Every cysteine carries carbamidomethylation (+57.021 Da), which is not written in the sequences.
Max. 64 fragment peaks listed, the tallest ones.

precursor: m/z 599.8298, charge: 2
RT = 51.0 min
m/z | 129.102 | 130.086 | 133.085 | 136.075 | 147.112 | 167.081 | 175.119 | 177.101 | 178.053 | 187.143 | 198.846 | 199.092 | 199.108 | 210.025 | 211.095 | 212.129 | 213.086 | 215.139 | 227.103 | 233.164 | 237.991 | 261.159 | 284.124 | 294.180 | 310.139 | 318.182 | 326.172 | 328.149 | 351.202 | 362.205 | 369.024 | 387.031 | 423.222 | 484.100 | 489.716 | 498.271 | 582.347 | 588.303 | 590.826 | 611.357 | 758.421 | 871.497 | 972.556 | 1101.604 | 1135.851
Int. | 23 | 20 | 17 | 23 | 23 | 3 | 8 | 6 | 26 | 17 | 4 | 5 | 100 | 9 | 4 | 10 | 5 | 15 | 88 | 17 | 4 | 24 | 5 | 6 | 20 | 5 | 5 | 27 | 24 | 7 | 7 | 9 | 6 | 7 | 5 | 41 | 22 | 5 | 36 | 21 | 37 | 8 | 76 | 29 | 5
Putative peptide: PETIFLFGFK (firm, 99%)
Calculated monoisotopic mass: 1197.6434 Da
Precursor error: +1.4 ppm
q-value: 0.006
Protein: Small ribosomal subunit protein eS24 (rps24, Q75K27)
Position in protein: 54-63
Protein's organism: Dictyostelium discoideum
Measured neutral mass: 1197.645 Da
Cleavage: one end was not made by the enzyme
Order not shown by the fragments: none
Ions assigned: 129.102: y1-H2O+; 130.086: y1-NH3+; 147.112: y1+; 187.143: int. TI-CO; 199.108: a2+; 215.139: int. TI; 227.103: b2+; 233.164: int. IF-CO; 261.159: int. IF; 294.180: y2+; 310.139: b3-H2O+; 318.182: int. LFG; 328.149: b3+; 351.202: y3+; 362.205: int. TIF; 423.222: b4-H2O+; 498.271: y4+; 588.303: b5+; 590.826: parent-H2O++; 611.357: y5+; 758.421: y6+; 871.497: y7+; 972.556: y8+; 1101.604: y9+

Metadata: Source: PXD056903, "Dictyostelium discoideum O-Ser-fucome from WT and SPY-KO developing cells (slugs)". Sample from Dictyostelium discoideum. Recorded for this sample: strain: AX3; genotype: wild type; treatment: immunoprecipitation with anti-O-Ser-fucose antibody; extract: anti-FOS immunoprecipitate. Enzymatic digestion was performed using trypsin. Instrument: Q Exactive Plus, HCD.